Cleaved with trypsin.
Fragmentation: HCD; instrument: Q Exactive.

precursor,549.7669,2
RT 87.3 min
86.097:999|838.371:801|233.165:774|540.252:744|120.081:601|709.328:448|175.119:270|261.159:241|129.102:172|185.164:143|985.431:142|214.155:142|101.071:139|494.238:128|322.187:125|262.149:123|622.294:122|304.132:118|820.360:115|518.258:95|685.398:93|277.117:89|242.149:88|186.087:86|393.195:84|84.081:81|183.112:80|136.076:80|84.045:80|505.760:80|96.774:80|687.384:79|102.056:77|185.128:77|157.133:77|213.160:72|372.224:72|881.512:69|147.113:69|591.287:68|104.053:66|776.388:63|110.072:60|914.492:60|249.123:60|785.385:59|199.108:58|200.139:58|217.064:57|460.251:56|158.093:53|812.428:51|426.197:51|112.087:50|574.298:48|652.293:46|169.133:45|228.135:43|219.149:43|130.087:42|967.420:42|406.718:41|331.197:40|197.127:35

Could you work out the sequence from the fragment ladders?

Precursor (2+) at m/z 549.7669: neutral mass 1097.519 Da.

y fragments, read from the C-terminus, starting with one water and one proton (19.018):
y1 175.119: +156.101 = R
y3 393.195: +218.076 = a gap that may be A + M(+15.99), or M + S (this step gives no order)
y4 494.238: +101.043 = T
y5 622.294: +128.056 = Q
y6 709.328: +87.034 = S
y7 838.371: +129.043 = E
y8 985.431: +147.060 = F
From the end of the y ladder to the whole peptide (MH+): 113.10 = L/I

Together the steps give LFESQT[218.076]R, with each open stretch written as its mass. Read L as L or I.

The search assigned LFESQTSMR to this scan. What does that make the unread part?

Gap 218.076 -> SM (218.073)
Peptide mass: 1097.518 Da (calculated).

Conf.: 99%
Peak assignments: 175.119 y1, 393.195 y3, 494.238 y4, 622.294 y5, 709.328 y6, 838.371 y7, 985.431 y8, 261.159 b2, 158.093 y1-NH3, 820.360 y7-H2O, 967.420 y8-H2O, 233.165 a2, 249.123 FE-CO internal, 277.117 FE internal, 84.045 Imm-E-H2O, 86.097 Imm-L/I, 101.071 Imm-Q, 102.056 Imm-E, 104.053 Imm-M, 112.087 Imm-R-NH3, 120.081 Imm-F